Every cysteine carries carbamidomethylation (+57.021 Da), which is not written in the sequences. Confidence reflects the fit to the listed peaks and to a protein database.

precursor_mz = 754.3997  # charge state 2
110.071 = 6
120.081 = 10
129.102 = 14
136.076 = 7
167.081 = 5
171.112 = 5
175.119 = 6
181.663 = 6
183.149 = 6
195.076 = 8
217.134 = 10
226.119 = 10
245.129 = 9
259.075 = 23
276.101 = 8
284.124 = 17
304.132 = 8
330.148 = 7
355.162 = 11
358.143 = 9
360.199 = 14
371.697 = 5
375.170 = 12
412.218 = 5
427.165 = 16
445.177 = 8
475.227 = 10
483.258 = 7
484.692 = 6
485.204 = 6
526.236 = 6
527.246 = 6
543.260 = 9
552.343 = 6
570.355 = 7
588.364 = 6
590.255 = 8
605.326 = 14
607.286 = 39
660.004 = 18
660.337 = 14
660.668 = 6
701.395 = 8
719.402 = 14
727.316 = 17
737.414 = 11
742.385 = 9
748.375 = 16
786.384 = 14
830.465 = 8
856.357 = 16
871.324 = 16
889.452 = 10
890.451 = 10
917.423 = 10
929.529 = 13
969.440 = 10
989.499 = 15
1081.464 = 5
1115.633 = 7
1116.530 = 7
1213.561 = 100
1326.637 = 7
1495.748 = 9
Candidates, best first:
#1 SASFSVVDLDLNLK: weak
Peaks accounted for:
110.071 = 6 ?
120.081 = 10 imm. F
129.102 = 14 y1-H2O
136.076 = 7 ?
167.081 = 5 ?
171.112 = 5 ?
175.119 = 6 ?
181.663 = 6 ?
183.149 = 6 ?
195.076 = 8 ?
217.134 = 10 ?
226.119 = 10 ?
245.129 = 9 ?
259.075 = 23 ?
276.101 = 8 ?
284.124 = 17 ?
304.132 = 8 ?
330.148 = 7 ?
355.162 = 11 ?
358.143 = 9 ?
360.199 = 14 ?
371.697 = 5 ?
375.170 = 12 b4-H2O
412.218 = 5 ?
427.165 = 16 ?
445.177 = 8 ?
475.227 = 10 ?
483.258 = 7 ?
484.692 = 6 ?
485.204 = 6 ?
526.236 = 6 ?
527.246 = 6 ?
543.260 = 9 ?
552.343 = 6 ?
570.355 = 7 ?
588.364 = 6 ?
590.255 = 8 ?
605.326 = 14 ?
607.286 = 39 ?
660.004 = 18 ?
660.337 = 14 b7-H2O
660.668 = 6 ?
701.395 = 8 ?
719.402 = 14 ?
727.316 = 17 ?
737.414 = 11 ?
742.385 = 9 ?
748.375 = 16 ?
786.384 = 14 ?
830.465 = 8 y7
856.357 = 16 ?
871.324 = 16 ?
889.452 = 10 ?
890.451 = 10 ?
917.423 = 10 ?
929.529 = 13 y8
969.440 = 10 ?
989.499 = 15 ?
1081.464 = 5 ?
1115.633 = 7 y10
1116.530 = 7 ?
1213.561 = 100 ?
1326.637 = 7 ?
1495.748 = 9 ?
Likely also present: QM(ox)VSVATAMIPFLEHDDANR [z=3] - 175.119 (y1); 276.101 (b2); 360.199 (y3); 475.227 (y4); 590.255 (y5); 727.316 (y6); 856.357 (y7); 969.440 (y8); 1213.561 (y10); 1326.637 (y11)

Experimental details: Source species: Mycobacterium tuberculosis H37Rv. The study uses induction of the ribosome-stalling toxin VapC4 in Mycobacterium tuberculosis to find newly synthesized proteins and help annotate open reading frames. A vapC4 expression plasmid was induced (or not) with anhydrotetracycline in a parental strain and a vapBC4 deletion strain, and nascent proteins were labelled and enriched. The protease here was trypsin. Spectra from Orbitrap Eclipse.